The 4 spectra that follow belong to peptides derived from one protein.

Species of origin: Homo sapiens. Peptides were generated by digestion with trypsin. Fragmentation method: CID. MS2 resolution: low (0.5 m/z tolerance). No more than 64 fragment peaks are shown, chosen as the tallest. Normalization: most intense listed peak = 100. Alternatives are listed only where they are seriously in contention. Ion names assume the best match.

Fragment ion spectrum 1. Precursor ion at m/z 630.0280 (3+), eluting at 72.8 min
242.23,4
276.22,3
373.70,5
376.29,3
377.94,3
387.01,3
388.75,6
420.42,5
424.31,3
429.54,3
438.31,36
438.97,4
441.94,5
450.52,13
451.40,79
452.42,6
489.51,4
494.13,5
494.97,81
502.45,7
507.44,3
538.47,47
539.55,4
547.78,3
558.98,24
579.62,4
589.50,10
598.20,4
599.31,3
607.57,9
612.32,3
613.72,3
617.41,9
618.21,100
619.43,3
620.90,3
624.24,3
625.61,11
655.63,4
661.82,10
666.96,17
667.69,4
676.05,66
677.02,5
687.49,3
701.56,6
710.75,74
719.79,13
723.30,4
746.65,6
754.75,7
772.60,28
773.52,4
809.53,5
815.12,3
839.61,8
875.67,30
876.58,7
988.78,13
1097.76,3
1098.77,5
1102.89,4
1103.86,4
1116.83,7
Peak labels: 451.40 -> y1, 538.47 -> y2, 625.61 -> y3, 772.60 -> y4, 507.44 -> y6^2+, 376.29 -> b1, 489.51 -> b2, 617.41 -> b3, 746.65 -> b4, 875.67 -> b5, 438.31 -> b5^2+, 988.78 -> b6, 494.97 -> b6^2+, 1116.83 -> b7, 558.98 -> b7^2+, 676.05 -> b9^2+, 719.79 -> b10^2+, 607.57 -> y3-H2O, 1098.77 -> b7-H2O, 666.96 -> b9-H2O^2+, 710.75 -> b10-H2O^2+, 589.50 -> a3, 452.42 -> y1 iso1, 539.55 -> y2 iso1, 773.52 -> y4 iso1, 876.58 -> b5 iso1
Assignment: [+304.2071]-ALQEELQFSSK[+304.2071]
Confidence: confident, 99%

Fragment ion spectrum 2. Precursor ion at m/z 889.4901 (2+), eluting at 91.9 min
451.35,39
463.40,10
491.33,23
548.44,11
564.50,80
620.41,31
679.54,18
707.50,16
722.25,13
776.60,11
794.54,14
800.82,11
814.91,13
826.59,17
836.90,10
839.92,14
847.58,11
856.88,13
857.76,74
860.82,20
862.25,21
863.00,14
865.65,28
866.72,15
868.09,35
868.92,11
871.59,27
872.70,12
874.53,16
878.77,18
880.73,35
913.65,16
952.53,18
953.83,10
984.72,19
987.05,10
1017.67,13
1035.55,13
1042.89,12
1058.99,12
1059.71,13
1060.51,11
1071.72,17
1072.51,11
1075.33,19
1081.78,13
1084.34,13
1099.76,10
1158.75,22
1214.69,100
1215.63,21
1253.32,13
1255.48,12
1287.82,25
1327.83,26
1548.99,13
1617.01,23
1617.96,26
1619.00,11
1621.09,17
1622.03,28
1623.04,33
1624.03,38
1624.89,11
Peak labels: 451.35 -> y1, 564.50 -> y2, 679.54 -> y3, 826.59 -> y4, 913.65 -> y5, 984.72 -> y6, 1071.72 -> y7, 1158.75 -> y8, 1287.82 -> y9, 491.33 -> b1, 620.41 -> b2, 707.50 -> b3, 794.54 -> b4, 865.65 -> b5, 952.53 -> b6, 1099.76 -> b7, 1214.69 -> b8, 1327.83 -> b9, 847.58 -> b5-H2O, 463.40 -> a1, 880.73 -> precursor-H2O^2+, 866.72 -> b5 iso1, 1215.63 -> b8 iso1
Assignment: [+304.2071]-WESSASFDLK[+304.2071]
Confidence: confident, 99%

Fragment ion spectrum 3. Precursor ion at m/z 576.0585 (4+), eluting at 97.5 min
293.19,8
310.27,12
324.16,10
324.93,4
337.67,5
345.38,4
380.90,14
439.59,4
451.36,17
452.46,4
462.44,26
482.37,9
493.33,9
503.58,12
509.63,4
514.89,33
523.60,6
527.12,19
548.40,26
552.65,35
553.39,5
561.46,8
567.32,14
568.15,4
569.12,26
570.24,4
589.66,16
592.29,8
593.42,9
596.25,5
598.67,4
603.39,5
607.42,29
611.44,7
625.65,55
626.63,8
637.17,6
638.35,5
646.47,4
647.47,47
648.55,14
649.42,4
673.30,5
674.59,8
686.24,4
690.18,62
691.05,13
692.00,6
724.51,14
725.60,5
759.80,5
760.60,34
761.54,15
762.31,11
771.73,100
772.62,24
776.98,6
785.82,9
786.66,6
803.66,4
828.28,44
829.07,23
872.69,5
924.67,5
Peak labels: 503.58 -> y8^2+, 569.12 -> y9^2+, 625.65 -> y10^2+, 690.18 -> y11^2+, 771.73 -> y12^2+, 514.89 -> y12^3+, 552.65 -> y13^3+, 760.60 -> b4, 548.40 -> y4 or b2, 647.47 -> y5 or b3, 828.28 -> y13^2+ or b11^2+, 761.54 -> b4 iso1
Assignment: [+304.2071]-QDVLYELMQTEVHHVR
Confidence: confident, 99%

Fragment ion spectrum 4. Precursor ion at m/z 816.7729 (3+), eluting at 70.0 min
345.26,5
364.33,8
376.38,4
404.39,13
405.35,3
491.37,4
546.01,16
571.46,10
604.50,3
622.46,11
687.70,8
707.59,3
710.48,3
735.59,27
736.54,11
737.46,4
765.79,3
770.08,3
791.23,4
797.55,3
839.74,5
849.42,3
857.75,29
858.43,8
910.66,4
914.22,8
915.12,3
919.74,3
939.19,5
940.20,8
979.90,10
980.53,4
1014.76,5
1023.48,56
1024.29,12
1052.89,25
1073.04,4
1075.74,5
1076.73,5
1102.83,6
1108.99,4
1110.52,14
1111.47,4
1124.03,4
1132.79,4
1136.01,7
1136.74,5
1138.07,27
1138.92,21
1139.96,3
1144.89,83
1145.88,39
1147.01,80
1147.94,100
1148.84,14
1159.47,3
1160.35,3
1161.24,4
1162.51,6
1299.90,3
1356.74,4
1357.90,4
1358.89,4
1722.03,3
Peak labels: 345.26 -> y3, 571.46 -> y5, 364.33 -> y6^2+, 546.01 -> y9^2+, 687.70 -> y12^2+, 765.79 -> y14^2+, 857.75 -> y16^2+, 914.22 -> y17^2+, 1023.48 -> y19^2+, 404.39 -> b1, 491.37 -> b2, 622.46 -> b3, 735.59 -> b4, 919.74 -> b6, 1075.74 -> b8, 1132.79 -> b9, 1358.89 -> b11, 1722.03 -> b14, 1052.89 -> b17^2+, 1138.07 -> b19^2+, 710.48 -> y6-NH3, 910.66 -> y8-NH3, 1356.74 -> y12-NH3, 604.50 -> b3-H2O, 376.38 -> a1, 707.59 -> a4, 979.90 -> y18^2+ or b16-NH3^2+, 405.35 -> b1 iso1, 736.54 -> b4 iso1
Assignment: [+304.2071]-VSMLPSGVGPEYAERPEVAR
Confidence: confident, 99%

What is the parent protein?
Rho guanine nucleotide exchange factor 18 (ARHGEF18, Q6ZSZ5).

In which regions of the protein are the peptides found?
QDVLYELMQTEVHHVR (449-464), ALQEELQFSSK (476-486), VSMLPSGVGPEYAERPEVAR (1180-1199), WESSASFDLK (1259-1268).

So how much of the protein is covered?
4% coverage, from 57 of 1361 residues.